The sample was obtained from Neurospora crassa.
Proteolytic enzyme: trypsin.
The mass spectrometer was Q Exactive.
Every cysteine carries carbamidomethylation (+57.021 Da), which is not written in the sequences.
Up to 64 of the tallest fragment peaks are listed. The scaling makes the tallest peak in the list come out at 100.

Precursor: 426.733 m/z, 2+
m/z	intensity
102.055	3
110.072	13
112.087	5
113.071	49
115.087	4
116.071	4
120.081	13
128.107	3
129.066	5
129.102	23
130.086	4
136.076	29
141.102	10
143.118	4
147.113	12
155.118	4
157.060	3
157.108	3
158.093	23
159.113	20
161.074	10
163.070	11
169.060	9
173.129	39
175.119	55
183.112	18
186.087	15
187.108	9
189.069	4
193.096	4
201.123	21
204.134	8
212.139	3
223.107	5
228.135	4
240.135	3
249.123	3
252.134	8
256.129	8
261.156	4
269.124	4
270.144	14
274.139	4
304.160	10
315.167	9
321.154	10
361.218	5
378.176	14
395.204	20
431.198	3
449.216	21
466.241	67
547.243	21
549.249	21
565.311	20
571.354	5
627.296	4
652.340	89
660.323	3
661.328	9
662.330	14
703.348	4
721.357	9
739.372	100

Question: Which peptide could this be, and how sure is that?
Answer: {"ISSVAGYR": "99%"}

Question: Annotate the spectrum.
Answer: 112.087 imm. R-17, 129.066 int. AG, 136.076 imm. Y, 157.108 y1-18, 158.093 y1-17, 159.113 int. SV-28, 173.129 a2, 175.119 y1, 183.112 b2-18, 187.108 int. SV, 201.123 b2, 228.135 int. VAG, 256.129 int. SSV-18, 270.144 b3-18, 274.139 int. SSV, 315.167 int. SVAG, 321.154 y2-17, 378.176 y3-17, 395.204 y3, 449.216 y4-17, 466.241 y4, 565.311 y5, 652.340 y6, 721.357 y7-18, 739.372 y7

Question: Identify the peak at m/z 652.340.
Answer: It is y6 at m/z 652.340: the last 6 residues (SVAGYR), charge 1+.

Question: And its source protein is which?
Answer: Presequence translocated-associated motor subunit pam17, mitochondrial (pam17, Q7SEE1), residues 243 to 250.

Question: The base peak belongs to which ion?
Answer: Identity of m/z 739.372: y7 - the last 7 residues (SSVAGYR), charge 1+.